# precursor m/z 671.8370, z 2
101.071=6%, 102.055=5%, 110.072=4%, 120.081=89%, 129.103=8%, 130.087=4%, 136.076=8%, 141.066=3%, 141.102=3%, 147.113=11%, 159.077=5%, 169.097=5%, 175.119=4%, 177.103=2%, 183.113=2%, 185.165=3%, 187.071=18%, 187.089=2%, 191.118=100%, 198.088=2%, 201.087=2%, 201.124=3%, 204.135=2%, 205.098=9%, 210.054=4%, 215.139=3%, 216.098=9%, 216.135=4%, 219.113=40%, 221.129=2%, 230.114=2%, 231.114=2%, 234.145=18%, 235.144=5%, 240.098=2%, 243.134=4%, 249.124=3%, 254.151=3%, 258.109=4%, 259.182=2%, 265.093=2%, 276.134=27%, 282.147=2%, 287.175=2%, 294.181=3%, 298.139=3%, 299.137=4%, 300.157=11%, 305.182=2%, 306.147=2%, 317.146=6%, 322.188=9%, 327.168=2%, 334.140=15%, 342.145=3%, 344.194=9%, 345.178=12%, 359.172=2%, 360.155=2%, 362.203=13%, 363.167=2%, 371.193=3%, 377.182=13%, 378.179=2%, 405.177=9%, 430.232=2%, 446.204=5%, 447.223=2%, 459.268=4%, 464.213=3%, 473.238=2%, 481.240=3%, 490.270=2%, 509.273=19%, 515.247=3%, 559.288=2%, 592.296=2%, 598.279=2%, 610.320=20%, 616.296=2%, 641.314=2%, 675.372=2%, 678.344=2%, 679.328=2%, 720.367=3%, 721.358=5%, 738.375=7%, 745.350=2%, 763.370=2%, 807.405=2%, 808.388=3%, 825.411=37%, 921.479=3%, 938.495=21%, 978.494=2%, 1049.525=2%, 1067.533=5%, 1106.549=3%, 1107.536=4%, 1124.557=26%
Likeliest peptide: AFGELSQTFQSK, firm
Modifications: none
Chemical formula: C60H91N15O20
Calculated mass: 1341.6565 Da
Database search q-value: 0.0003
Observed mass: 1341.659 Da
Stretches of unproven order: A1-F2
Peaks accounted for:
y1 +K 147.11
y2 +S 234.15
y3 +Q 362.20
y4 +F 509.27
y5 +T 610.32
y6 +Q 738.38
y7 +S 825.41
y8 +L 938.50
y9 +E 1067.53
y10 +G 1124.56
b2 +AF 219.11
b3 +G 276.13
b4 +E 405.18
y1-H2O 129.10
y1-NH3 130.09
y2-H2O 216.14
y3-H2O 344.19
y3-NH3 345.18
y6-H2O 720.37
y6-NH3 721.36
y7-H2O 807.41
y7-NH3 808.39
y9-H2O 1049.53
y10-H2O 1106.55
y10-NH3 1107.54
a2 191.12
a4 377.18
int. GE-CO 159.08
int. FG-CO 177.10
int. LS-H2O 183.11
int. GE 187.07
int. SQ-H2O 198.09
int. LS 201.12
int. FG 205.10
int. EL-CO 215.14
int. SQ 216.10
int. TF-CO 221.13
int. QT 230.11
int. TF-H2O 231.11
int. EL 243.13
int. TF 249.12
int. GEL-H2O 282.15
int. SQT-H2O 299.14
int. GEL 300.16
int. SQT 317.15
int. FGE 334.14
int. FQS 363.17
int. LSQT 430.23
int. FGEL 447.22
int. SQTF 464.21
imm Q 101.07
imm E 102.06
imm F 120.08

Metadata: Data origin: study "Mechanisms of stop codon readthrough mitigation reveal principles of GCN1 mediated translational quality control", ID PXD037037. The study's record names Caenorhabditis elegans and Homo sapiens. Protease used: trypsin. The fragmentation method was HCD, and the measurements were made on Q Exactive HF.